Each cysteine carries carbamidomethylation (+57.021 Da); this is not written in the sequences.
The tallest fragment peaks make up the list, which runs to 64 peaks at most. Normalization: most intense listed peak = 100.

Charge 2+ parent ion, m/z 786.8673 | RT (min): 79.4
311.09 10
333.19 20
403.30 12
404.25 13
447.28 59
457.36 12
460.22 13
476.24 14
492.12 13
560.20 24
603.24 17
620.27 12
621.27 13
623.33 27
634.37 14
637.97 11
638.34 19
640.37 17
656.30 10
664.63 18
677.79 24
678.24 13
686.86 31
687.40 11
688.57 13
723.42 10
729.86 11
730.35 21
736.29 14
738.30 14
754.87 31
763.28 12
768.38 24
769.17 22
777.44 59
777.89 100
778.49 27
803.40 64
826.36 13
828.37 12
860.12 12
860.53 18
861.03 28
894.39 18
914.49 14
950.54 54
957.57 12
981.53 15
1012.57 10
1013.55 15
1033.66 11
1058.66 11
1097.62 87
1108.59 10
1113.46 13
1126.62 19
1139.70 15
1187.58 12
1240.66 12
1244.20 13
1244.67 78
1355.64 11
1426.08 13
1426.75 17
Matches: {"LSQFFM(+15.99)DQINDAK": 0.99}
Molecular formula: C69H105N17O23S; Monoisotopic mass: 1571.7290 Da; Intensity explained: 49%; Source protein: Isocitrate dehydrogenase (NADP(+)) (AB1Y20_004663, A0AB34IZW7); Protein positions: 245-257; Taxon: Prymnesium parvum; Order not fixed by the main ion series: none
Peak assignments:
y3 +DAK: 333.19
y4 +N: 447.28
y5 +I: 560.20
y6 +Q: 688.57
y7 +D: 803.40
y8 +M(+15.99): 950.54
y9 +F: 1097.62
y10 +F: 1244.67
y11^2 +Q: 686.86
y12^2 +S: 730.35
b4: 476.24
b5 +F: 623.33
b8 +M(+15.99)DQ: 1013.55
b9 +I: 1126.62
b10 +N: 1240.66
b11 +D: 1355.64
b12 +A: 1426.75
b9-H2O: 1108.59
parent-H2O^2: 777.89

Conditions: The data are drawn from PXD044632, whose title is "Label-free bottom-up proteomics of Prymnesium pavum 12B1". The sample was sourced from Prymnesium parvum. Recorded for this sample: strain: 12B1; material: lyophilized cell pellet; extract: tryptic peptides (urea/SDS lysate). The protein sample was treated with trypsin for digestion. The instrument in this experiment was Orbitrap Fusion; ions were fragmented by CID. The fragment scans are low resolution (about ±0.5 m/z).